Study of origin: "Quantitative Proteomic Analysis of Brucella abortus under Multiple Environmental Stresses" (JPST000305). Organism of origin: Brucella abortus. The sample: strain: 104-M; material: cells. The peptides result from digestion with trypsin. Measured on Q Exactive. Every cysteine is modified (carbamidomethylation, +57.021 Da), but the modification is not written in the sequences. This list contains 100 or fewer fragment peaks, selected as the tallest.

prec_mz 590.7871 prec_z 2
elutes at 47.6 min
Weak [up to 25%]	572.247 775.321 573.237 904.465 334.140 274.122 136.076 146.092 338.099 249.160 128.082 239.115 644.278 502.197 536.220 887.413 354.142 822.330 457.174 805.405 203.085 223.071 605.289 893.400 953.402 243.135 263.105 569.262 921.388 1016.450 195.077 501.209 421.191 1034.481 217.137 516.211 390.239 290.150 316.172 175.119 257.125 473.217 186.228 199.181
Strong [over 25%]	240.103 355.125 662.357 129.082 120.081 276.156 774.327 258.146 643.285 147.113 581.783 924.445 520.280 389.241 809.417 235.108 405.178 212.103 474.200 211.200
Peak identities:
b3-NH3: 355.125
y6: 662.357
immonium F: 120.081
y2: 276.156
b7-H2O: 774.327
y2-H2O: 258.146
b6-H2O: 643.285
y1: 147.113
precursor-H2O 2+: 581.783
y8: 924.445
y4: 520.280
y3: 389.241
y7: 809.417
int(DF-CO): 235.108
int(DFAA): 405.178
b5-H2O: 572.247
b5-NH3: 573.237
int(DFA): 334.140
int(AAM): 274.122
b2-H2O: 239.115
b4-NH3: 502.197
b8-H2O: 887.413
b3-H2O: 354.142
int(AM): 203.085
int(IE): 243.135
int(DF): 263.105
b9-H2O: 1016.450
b4-H2O: 501.209
int(FAAM): 421.191
int(FAA): 290.150
int(AMI): 316.172
b2: 257.125
Proposed peptides:
- QQDFAAMIEK	0.99
Theoretical neutral mass: 1179.5594 Da
Mass error: +0.2 ppm
Backbone bonds with an ion: 7 of 9
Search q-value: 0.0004
Protein's organism: Brucella abortus
Observed mass: 1179.560 Da